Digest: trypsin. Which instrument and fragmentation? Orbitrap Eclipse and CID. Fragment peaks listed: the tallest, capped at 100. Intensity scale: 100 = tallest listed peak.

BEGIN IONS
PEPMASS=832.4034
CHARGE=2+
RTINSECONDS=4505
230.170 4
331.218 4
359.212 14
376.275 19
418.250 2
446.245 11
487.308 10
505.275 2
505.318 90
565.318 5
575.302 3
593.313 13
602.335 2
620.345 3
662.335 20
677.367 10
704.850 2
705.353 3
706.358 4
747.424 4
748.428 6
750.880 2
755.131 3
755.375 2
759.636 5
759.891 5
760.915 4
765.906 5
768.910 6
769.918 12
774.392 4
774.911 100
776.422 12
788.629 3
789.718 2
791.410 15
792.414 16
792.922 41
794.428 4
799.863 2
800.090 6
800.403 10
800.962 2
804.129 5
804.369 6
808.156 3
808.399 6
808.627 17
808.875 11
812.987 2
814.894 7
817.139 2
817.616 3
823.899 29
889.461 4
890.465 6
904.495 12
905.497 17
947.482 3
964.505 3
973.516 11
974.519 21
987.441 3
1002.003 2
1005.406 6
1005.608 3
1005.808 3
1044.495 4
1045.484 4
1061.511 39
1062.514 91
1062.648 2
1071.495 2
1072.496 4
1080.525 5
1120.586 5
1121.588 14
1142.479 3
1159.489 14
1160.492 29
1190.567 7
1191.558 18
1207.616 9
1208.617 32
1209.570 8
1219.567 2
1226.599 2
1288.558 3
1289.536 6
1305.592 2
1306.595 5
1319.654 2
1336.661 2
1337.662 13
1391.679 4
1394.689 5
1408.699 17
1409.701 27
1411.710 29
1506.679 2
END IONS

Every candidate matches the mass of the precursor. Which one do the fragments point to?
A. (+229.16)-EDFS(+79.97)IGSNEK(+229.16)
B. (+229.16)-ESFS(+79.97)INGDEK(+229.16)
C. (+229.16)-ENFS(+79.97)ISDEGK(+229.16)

Final answer: B, (+229.16)-ESFS(+79.97)INGDEK(+229.16). The b and y ion matches total 6 for A, 13 for B and 7 for C.

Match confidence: 99%
Fragment assignments: 230.170 intact tag, 331.218 a1, 359.212 b1, 376.275 y1, 418.250 a2, 446.245 b2, 487.308 y2-18, 505.318 y2, 565.318 a3, 575.302 b3-18, 593.313 b3, 602.335 y3-18, 620.345 y3, 662.335 b4-98, 677.367 y4, 791.410 y5, 889.461 b6-98, 904.495 y6, 973.516 y7-98, 987.441 b6, 1061.511 b8-98, 1071.495 y7, 1120.586 y8-98, 1159.489 b8, 1207.616 y9-98, 1288.558 y9-17, 1305.592 y9